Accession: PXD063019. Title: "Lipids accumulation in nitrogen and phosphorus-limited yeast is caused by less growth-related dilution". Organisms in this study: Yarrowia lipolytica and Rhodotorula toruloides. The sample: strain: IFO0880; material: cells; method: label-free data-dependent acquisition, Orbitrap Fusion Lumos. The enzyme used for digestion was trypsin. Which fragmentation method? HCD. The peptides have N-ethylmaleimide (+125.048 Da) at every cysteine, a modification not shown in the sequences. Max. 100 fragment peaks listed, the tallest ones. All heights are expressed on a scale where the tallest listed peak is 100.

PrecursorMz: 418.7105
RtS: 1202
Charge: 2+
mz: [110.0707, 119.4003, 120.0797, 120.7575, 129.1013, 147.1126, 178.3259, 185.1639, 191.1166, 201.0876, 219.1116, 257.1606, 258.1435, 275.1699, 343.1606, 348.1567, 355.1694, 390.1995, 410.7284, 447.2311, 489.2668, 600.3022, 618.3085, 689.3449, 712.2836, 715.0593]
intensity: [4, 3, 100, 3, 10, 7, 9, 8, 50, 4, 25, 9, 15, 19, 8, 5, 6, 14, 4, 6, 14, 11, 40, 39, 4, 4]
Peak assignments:
imm(F) 120.08
y1-H2O 129.10
y1 147.11
a2 191.12
AE internal 201.09
b2 219.11
y2-H2O 257.16
y2-NH3 258.14
y2 275.17
VDQ internal 343.16
b3 348.16
y3 390.20
b4 447.23
y4 489.27
y5-H2O 600.30
y5 618.31
y6 689.34
Candidate sequences:
1. FAEVDQK, probability 0.99
Mods: none
Calculated mass: 835.4076 Da
Mass error: -1.4 ppm
Explained intensity: 89%
Cleavages seen: 6 of 6
Order taken from the database: none